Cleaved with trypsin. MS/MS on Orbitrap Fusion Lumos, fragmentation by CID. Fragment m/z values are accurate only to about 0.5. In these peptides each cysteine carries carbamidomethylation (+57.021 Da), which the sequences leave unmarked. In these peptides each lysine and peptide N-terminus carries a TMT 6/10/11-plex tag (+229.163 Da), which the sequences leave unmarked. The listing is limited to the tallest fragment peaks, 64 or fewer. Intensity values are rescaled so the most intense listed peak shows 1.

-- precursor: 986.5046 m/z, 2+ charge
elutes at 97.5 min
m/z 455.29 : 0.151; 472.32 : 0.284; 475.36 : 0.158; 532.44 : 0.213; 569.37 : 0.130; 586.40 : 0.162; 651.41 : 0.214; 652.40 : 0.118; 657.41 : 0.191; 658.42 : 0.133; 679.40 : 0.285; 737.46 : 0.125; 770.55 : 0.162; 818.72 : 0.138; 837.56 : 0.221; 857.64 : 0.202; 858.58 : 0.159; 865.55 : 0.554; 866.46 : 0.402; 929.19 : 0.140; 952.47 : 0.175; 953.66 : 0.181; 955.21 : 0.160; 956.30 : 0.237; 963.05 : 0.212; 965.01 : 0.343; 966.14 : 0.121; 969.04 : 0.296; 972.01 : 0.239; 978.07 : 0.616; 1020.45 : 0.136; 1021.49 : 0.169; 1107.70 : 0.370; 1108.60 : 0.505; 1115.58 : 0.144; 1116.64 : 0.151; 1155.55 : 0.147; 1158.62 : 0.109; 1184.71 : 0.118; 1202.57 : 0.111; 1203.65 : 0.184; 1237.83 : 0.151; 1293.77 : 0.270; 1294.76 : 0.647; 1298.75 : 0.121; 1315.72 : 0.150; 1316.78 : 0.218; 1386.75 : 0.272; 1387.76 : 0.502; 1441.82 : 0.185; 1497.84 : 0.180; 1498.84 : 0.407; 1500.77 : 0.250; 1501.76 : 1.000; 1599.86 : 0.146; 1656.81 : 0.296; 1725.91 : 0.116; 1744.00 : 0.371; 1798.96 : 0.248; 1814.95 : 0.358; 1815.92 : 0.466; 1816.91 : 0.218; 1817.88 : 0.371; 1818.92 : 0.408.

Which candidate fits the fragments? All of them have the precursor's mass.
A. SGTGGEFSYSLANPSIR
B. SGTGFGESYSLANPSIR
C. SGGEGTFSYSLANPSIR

B, namely SGTGFGESYSLANPSIR. Count the b and y ions that match: 17 for A, 19 for B and 14 for C.

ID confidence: 99%
Peak annotations: [(455.29, "y4-NH3+"), (472.32, "y4+"), (475.36, "b3+"), (532.44, "b4+"), (569.37, "y5-NH3+"), (586.40, "y5+"), (651.41, "a5+"), (657.41, "y6+"), (679.40, "b5+"), (770.55, "y7+"), (837.56, "a7+"), (857.64, "y8+"), (865.55, "b7+"), (952.47, "b8+"), (1107.70, "y10+"), (1115.58, "b9+"), (1202.57, "b10+"), (1293.77, "y12+"), (1315.72, "b11+"), (1386.75, "b12+"), (1497.84, "y14+"), (1500.77, "b13+")]